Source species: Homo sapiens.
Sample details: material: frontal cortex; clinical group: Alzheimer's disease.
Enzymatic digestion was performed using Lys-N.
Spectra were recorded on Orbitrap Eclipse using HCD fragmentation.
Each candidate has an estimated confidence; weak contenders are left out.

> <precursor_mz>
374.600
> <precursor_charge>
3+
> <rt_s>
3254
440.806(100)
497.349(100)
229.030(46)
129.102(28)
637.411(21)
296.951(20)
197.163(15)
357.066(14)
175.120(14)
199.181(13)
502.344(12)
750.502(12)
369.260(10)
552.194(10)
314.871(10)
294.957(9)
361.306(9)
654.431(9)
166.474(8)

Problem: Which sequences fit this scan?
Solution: KIILPRLIR
Estimated confidence: 90%
Not ruled out: KLLLLRRPL, probability 5%

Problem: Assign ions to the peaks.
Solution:
- 175.120: y1
- 654.431: y5
- 440.806: y7 2+
- 497.349: y8 2+
- 637.411: y5-NH3
- 750.502: y6-NH3